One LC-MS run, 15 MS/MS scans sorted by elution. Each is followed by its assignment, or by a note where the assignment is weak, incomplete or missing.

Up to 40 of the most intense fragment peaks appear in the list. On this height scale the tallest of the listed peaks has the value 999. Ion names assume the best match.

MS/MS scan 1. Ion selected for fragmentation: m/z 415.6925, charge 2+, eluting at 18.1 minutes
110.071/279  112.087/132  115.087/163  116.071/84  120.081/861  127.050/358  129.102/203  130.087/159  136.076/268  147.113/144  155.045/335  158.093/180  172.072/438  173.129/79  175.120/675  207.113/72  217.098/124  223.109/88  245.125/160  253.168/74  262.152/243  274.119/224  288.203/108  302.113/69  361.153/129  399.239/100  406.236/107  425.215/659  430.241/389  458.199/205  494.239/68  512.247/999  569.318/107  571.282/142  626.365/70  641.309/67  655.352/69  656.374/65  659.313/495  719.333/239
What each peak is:
- 112.087: immonium R-17
- 120.081: immonium F
- 136.076: immonium Y
- 155.045: b2-17
- 158.093: y1-17
- 172.072: b2
- 175.120: y1
- 245.125: y2-17
- 262.152: y2
- 302.113: b3-17
- 425.215: y3
- 494.239: y4-18
- 512.247: y4
- 641.309: y5-18
- 659.313: y5
Likeliest peptide: GNFSYSR
Reliability: 0.98
Mods: none
Mass error: -1.7 ppm
Neutral mass: 829.370 Da

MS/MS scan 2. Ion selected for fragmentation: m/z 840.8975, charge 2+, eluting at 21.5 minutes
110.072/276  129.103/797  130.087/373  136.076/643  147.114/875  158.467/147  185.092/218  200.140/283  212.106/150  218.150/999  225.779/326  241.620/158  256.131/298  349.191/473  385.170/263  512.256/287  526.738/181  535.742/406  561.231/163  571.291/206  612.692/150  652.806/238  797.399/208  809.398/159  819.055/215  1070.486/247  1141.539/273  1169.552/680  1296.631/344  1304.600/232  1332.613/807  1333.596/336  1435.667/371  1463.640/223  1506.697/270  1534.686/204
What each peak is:
- 129.103: y1-18
- 130.087: y1-17
- 136.076: immonium Y
- 147.114: y1
- 185.092: b2
- 200.140: y2-18
- 218.150: y2
- 256.131: b3
- 349.191: y3
- 385.170: b4
- 512.256: y4
- 526.738: b10-18^2+
- 535.742: b10^2+
- 809.398: y7-18
- 1070.486: b10
- 1169.552: b11
- 1296.631: y11
- 1332.613: b12
- 1463.640: b13
- 1506.697: a14
- 1534.686: b14
Likeliest peptide: SPAEPTRDESVYMAK
Reliability: 0.99
Mods: none
Mass error: -1.2 ppm
Neutral mass: 1679.780 Da

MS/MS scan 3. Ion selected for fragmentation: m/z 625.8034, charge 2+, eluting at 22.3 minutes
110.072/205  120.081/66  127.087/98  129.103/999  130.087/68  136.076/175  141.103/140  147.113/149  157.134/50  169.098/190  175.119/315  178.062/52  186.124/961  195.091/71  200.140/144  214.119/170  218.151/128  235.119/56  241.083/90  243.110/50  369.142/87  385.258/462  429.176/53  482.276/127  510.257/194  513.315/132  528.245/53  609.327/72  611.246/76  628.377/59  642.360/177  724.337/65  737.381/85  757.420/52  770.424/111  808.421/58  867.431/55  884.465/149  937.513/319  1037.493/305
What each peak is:
- 129.103: y1-18
- 130.087: y1-17
- 136.076: immonium Y
- 147.113: y1
- 186.124: a2
- 200.140: y2-18
- 214.119: b2
- 218.151: y2
- 510.257: y4
- 609.327: y5
- 737.381: y7
- 808.421: y8
- 1037.493: y11
Likeliest peptide: NVGGDAGAVYEAK
Reliability: 0.99
Mods: none
Mass error: -1.3 ppm
Species: Triticum aestivum
Neutral mass: 1249.592 Da

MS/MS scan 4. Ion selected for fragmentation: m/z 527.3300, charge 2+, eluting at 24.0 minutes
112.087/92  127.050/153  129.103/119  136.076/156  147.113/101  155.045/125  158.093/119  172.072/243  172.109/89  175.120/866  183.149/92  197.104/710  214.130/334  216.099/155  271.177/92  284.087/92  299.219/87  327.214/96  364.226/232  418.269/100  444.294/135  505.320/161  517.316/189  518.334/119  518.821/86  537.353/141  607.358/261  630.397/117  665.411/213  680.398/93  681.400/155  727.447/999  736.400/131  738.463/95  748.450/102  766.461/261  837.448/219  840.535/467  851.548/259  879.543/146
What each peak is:
- 112.087: immonium R-17
- 158.093: y1-17
- 175.120: y1
- 197.104: b2-17
- 214.130: b2
- 271.177: y2-17
- 299.219: a3
- 327.214: b3
- 364.226: y6^2+
- 517.316: y4
- 518.821: p-17^2+
- 537.353: b5
- 630.397: y5
- 665.411: b6
- 727.447: y6
- 738.463: a7
- 748.450: b7-18
- 766.461: b7
- 840.535: y7
- 851.548: a8
- 879.543: b8
Likeliest peptide: GRLPLQTIR
Reliability: 0.99
Mods: none
Mass error: -0.0 ppm
Neutral mass: 1052.645 Da

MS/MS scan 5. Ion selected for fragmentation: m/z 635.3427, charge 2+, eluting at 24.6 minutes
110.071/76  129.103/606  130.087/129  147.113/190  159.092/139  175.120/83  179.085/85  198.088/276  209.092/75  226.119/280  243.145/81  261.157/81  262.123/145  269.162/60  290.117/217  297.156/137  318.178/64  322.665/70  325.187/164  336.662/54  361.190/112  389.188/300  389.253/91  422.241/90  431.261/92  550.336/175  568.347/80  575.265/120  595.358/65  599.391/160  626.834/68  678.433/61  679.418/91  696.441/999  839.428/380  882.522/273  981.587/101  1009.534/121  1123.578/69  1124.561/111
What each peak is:
- 129.103: y1-18
- 130.087: y1-17
- 147.113: y1
- 243.145: y2-18
- 261.157: y2
- 318.178: y3
- 431.261: y4
- 595.358: b5
- 626.834: p-17^2+
- 839.428: b7
- 1009.534: b9
- 1123.578: b10
Likeliest peptide: RLPVEEDLGNK
Reliability: 0.99
Mods: none
Mass error: -1.3 ppm
Neutral mass: 1268.671 Da

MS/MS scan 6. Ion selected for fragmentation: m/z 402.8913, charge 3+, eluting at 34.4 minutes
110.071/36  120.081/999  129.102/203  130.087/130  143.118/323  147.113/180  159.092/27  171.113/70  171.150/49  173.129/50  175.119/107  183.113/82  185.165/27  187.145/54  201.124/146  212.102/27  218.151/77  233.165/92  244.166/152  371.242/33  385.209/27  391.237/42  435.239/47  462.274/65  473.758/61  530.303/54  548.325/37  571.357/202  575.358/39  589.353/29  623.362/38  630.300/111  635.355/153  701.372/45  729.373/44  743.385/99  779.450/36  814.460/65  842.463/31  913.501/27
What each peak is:
- 120.081: immonium F
- 129.102: y1-18
- 130.087: y1-17
- 143.118: int VA-28
- 147.113: y1
- 171.113: int VA
- 201.124: y2-17
- 212.102: int PN
- 218.151: y2
- 233.165: a2
- 473.758: y8^2+
- 530.303: y9^2+
- 814.460: y7-17
Likeliest peptide: FLDRFPNVAK
Reliability: 0.90
Mods: none
Mass error: -3.0 ppm
Neutral mass: 1205.652 Da

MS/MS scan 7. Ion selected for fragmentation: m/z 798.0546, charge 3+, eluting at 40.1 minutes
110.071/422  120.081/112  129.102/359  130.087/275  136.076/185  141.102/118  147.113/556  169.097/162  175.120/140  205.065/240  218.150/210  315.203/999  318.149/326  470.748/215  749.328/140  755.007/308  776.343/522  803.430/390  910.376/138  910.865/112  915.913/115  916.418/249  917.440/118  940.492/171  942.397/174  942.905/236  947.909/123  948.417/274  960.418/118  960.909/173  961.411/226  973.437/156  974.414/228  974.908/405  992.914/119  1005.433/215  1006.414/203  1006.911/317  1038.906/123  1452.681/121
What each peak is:
- 110.071: immonium H
- 120.081: immonium F
- 136.076: immonium Y
- 169.097: b2-18
- 175.120: y1
- 470.748: y8^2+
- 803.430: y7
- 940.492: y8
- 1452.681: b12
Likeliest peptide: VSEQDLRDQFYAHGEIESIR
Reliability: 0.60
Neutral mass: 2391.142 Da

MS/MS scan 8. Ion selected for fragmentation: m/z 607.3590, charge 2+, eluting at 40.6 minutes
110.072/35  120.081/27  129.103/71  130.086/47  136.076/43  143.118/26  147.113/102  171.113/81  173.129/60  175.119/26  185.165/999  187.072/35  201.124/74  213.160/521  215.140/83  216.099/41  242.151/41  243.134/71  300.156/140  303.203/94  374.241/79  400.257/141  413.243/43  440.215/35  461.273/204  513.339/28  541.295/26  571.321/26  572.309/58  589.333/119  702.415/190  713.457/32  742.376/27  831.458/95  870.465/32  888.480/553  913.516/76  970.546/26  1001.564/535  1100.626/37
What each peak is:
- 129.103: y1-18
- 130.086: y1-17
- 143.118: int LG-28
- 147.113: y1
- 171.113: int LG
- 185.165: a2
- 187.072: int GE
- 213.160: b2
- 215.140: int EL-28
- 216.099: int QS
- 242.151: int LQ
- 243.134: int EL
- 300.156: int LGE
- 303.203: y3
- 374.241: y4
- 413.243: int LGEL
- 461.273: y5
- 571.321: y6-18
- 572.309: y6-17
- 589.333: y6
- 702.415: y7
- 831.458: y8
- 870.465: y9-18
- 888.480: y9
- 1001.564: y10
- 1100.626: y11
Likeliest peptide: LVLGELQSAGVK
Reliability: 0.99
Mods: none
Mass error: -3.6 ppm
Neutral mass: 1212.703 Da

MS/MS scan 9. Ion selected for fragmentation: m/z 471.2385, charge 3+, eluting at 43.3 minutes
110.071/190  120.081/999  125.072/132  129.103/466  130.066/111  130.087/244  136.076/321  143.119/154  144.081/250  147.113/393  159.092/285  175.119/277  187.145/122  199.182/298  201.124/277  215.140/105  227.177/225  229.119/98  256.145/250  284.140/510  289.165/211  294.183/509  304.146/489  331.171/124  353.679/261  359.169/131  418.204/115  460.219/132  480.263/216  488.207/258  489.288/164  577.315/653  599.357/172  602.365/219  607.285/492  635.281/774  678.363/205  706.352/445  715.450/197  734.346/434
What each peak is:
- 120.081: immonium F
- 129.103: y1-18
- 130.087: y1-17
- 147.113: y1
- 159.092: immonium W
- 201.124: int VT
- 256.145: int PW-28
- 284.140: int PW
- 289.165: y4^2+
- 294.183: y2
- 331.171: a3
- 359.169: b3
- 418.204: b7^2+
- 460.219: a4
- 480.263: y3
- 488.207: b4
- 577.315: y4
- 607.285: a5
- 635.281: b5
- 678.363: y5
- 706.352: p^2+
- 734.346: b6
Likeliest peptide: SDREFVTPWFK
Reliability: 0.99
Mods: none
Mass error: +0.3 ppm
Neutral mass: 1410.694 Da

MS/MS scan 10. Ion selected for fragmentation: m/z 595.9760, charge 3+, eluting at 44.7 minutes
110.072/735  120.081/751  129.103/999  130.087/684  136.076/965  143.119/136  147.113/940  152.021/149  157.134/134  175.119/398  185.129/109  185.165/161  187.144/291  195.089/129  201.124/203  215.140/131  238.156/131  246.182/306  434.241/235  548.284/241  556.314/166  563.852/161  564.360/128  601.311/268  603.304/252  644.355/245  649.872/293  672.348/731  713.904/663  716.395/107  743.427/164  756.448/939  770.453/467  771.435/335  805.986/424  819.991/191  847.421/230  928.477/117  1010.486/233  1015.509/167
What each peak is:
- 120.081: immonium F
- 129.103: y1-18
- 130.087: y1-17
- 136.076: immonium Y
- 147.113: y1
- 246.182: y2
- 556.314: y4
- 601.311: b5
- 644.355: a6
- 672.348: b6
- 928.477: y8
- 1015.509: y9
Likeliest peptide: ERPAFAVSGDTVFYVK
Reliability: 0.90
Mods: none
Mass error: -2.0 ppm
Neutral mass: 1784.906 Da

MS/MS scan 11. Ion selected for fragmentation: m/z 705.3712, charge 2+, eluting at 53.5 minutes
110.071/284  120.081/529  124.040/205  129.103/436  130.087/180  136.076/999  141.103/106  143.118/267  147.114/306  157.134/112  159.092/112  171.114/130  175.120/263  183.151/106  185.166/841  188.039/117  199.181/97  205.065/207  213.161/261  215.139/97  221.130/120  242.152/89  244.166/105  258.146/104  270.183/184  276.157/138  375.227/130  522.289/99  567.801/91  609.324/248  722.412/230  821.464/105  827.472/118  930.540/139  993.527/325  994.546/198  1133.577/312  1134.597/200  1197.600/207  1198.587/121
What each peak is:
- 120.081: immonium F
- 129.103: y1-18
- 130.087: y1-17
- 143.118: int LG-28
- 147.114: y1
- 171.114: int LG
- 185.166: a2
- 205.065: int GM[Oxidation]
- 213.161: b2
- 258.146: y2-18
- 270.183: b3
- 276.157: y2
- 375.227: y3
- 522.289: y4
- 609.324: y5
- 722.412: y6
- 821.464: y7
- 993.527: y9
- 1134.597: b11
- 1197.600: y11
Likeliest peptide: VLGM[Oxidation]GDVLSFVEK
Reliability: 0.99
Mods: oxidation on M4
Mass error: +0.5 ppm
Neutral mass: 1408.728 Da

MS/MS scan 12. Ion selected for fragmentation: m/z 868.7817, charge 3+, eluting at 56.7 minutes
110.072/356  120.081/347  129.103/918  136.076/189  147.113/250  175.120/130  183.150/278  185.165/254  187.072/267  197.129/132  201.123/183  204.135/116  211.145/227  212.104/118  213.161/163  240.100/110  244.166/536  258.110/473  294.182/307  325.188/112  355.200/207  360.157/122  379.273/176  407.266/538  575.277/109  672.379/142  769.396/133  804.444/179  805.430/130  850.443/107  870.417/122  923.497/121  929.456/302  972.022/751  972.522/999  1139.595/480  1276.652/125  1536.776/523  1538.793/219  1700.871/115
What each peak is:
- 110.072: immonium H
- 120.081: immonium F
- 129.103: y1-18
- 136.076: immonium Y
- 147.113: y1
- 183.150: int IP-28
- 185.165: int VI-28
- 187.072: b2
- 197.129: int PV
- 201.123: int LS
- 211.145: int IP
- 213.161: int VI
- 240.100: b3-18
- 244.166: y2
- 258.110: b3
- 294.182: int PPV
- 355.200: y3-18
- 407.266: int PPVI
- 575.277: y5
- 923.497: y17^2+
- 929.456: y9
- 972.022: y18^2+
- 972.522: y18^2+ isotope
- 1139.595: y11
- 1276.652: y12
- 1536.776: y14
Likeliest peptide: EGALSGFPPVIPYHPLPASVSDEPK
Reliability: 0.90
Mods: none
Mass error: -1.5 ppm
Neutral mass: 2603.323 Da

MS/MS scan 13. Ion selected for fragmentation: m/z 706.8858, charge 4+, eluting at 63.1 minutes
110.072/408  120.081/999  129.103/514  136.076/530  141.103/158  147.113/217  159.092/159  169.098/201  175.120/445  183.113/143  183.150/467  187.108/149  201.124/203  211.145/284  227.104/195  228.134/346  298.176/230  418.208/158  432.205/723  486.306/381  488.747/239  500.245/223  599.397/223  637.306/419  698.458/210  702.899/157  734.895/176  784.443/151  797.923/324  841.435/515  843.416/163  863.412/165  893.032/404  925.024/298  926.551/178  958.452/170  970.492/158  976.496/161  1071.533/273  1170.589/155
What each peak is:
- 110.072: immonium H
- 120.081: b2-17^2+
- 175.120: y1
- 432.205: b7^2+
- 488.747: b8^2+
- 500.245: b4
- 637.306: b5
- 702.899: y13-64^2+
- 734.895: y13^2+
- 784.443: y14^2+
- 863.412: b7
- 893.032: y17-64^2+
- 925.024: y17^2+
- 976.496: b8
Likeliest peptide: RVEDHPELPALVEVVM[Oxidation]DLGRPPLAR
Reliability: 0.90
Mods: oxidation on M16
Mass error: +2.7 ppm
Neutral mass: 2823.514 Da

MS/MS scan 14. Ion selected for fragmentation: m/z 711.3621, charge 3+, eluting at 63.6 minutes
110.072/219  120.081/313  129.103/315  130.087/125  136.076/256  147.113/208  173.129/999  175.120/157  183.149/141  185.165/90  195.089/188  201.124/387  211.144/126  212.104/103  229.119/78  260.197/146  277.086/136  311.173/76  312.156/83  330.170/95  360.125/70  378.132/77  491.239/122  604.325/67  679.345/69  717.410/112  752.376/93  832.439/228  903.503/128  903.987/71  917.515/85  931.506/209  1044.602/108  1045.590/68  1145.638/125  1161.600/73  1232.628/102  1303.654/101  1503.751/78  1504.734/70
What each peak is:
- 129.103: y1-18
- 130.087: y1-17
- 147.113: y1
- 173.129: a2
- 201.124: b2
- 260.197: y2
- 312.156: int LDT-18
- 330.170: int LDT
- 752.376: y13^2+
- 917.515: y7
- 1161.600: y9
- 1232.628: y10
- 1303.654: y11
- 1503.751: y13
Likeliest peptide: TVLDTVAEAAEDWKIDDIK
Reliability: 0.90
Mods: none
Mass error: -1.9 ppm
Neutral mass: 2131.064 Da

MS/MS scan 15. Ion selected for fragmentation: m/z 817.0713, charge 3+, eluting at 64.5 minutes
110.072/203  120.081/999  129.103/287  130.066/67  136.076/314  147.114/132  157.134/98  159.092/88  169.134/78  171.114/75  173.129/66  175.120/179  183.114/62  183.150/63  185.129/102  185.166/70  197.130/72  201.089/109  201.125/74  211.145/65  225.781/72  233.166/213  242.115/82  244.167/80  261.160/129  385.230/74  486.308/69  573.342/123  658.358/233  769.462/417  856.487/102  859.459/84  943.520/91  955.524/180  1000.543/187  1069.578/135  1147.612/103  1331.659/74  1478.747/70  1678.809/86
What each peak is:
- 120.081: immonium F
- 136.076: immonium Y
- 157.134: int AL-28
- 169.134: int PV-28
- 173.129: int TV-28
- 175.120: y1
- 183.114: int TV-18
- 185.129: int AL
- 197.130: int PV
- 201.125: int TV
- 242.115: b3-18
- 385.230: y7^2+
- 486.308: y4
- 573.342: y5
- 769.462: y7
- 856.487: y8
- 943.520: y9
- 1000.543: y10
- 1147.612: y11
Likeliest peptide: SATVNYALYDGFFGSSPVSPTLR
Reliability: 0.90
Mods: none
Mass error: -1.7 ppm
Neutral mass: 2448.192 Da

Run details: Sample: Triticum aestivum. GFP-tagged wheat proteins TaRACK1B, TaSGT1 and TaHSP90 were transiently expressed in wheat protoplasts and immunoprecipitated to identify their co-purifying interacting proteins by LC-MS/MS. Each run holds the pull-down of one bait protein. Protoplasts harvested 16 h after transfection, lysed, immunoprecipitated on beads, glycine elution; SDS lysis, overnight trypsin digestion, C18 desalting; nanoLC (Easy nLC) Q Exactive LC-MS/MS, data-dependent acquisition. Recorded for this sample: material: protoplasts; genotype: transient expression of TaSGT1-GFP; treatment: bait TaSGT1-GFP; time: 16 h after transfection; extract: immunoprecipitation eluate. The proteins underwent trypsin digestion. Fragmentation mode: HCD.